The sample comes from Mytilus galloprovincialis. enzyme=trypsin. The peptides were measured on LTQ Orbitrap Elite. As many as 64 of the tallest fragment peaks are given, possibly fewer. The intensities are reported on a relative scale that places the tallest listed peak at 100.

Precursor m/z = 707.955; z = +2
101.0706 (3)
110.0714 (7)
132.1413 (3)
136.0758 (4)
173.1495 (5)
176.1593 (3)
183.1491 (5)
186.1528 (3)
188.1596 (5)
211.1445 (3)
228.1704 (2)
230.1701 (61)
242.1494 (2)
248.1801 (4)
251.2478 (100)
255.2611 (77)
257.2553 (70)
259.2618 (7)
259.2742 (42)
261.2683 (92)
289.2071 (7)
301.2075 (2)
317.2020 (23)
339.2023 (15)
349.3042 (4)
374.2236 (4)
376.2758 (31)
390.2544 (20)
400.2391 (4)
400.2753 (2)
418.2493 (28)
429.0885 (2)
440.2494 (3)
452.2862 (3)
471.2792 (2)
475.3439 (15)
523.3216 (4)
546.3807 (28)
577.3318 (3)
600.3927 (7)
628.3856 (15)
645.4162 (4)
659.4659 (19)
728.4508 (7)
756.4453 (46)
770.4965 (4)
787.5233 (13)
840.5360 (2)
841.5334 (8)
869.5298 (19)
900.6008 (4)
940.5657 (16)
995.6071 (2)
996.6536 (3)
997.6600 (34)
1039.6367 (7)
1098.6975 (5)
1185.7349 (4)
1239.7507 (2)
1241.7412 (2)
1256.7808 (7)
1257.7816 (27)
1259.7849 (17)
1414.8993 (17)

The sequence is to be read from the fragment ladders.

Precursor record: m/z 707.955 | charge 2+ | neutral mass 1413.895 Da.

y series, C-terminal end first, starting from the mass of water plus a proton (19.018):
y1 376.2758: +357.2580 = K(+229.16)
y2 475.3439: +99.0681 = V
y3 546.3807: +71.0368 = A
y4 659.4659: +113.0852 = L/I
y5 787.5233: +128.0574 = Q
y6 900.6008: +113.0775 = L/I
y7 997.6600: +97.0592 = P
y8 1098.6975: +101.0375 = T
Delta (MH+ - last y): 316.21 = S with the terminal +229.16

For the b series, read from the N-terminus and start from a proton (1.007):
b1 317.2020: +316.1947 = S with the terminal +229.16
b2 418.2493: +101.0473 = T
b4 628.3856: +210.1363 = a gap (could be L/I + P, in either order)
b5 756.4453: +128.0597 = Q
b6 869.5298: +113.0845 = L/I
b7 940.5657: +71.0359 = A
b8 1039.6367: +99.0710 = V
(MH+ - H2O) less the final b ion: 357.26 = K(+229.16)

The peptide assignment is [TMT6plex]-STPLQIAVK[TMT6plex], for which the calculated mass is 1413.896 Da. The masses do not tell L from I, so that choice is not read from the ladders.

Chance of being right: 0.99
Peaks accounted for:
mz,ion
101.0706,immonium Q
230.1701,intact tag
289.2071,a1
317.2020,b1
339.2023,int. PLQ
376.2758,y1
390.2544,a2
400.2391,b2-18
418.2493,b2
440.2494,int. TPLQ
452.2862,int. PLQI
475.3439,y2
523.3216,int. PLQIA
546.3807,y3
600.3927,a4
628.3856,b4
659.4659,y4
728.4508,a5
756.4453,b5
770.4965,y5-17
787.5233,y5
841.5334,a6
869.5298,b6
900.6008,y6
940.5657,b7
997.6600,y7
1039.6367,b8
1098.6975,y8
1414.8993,precursor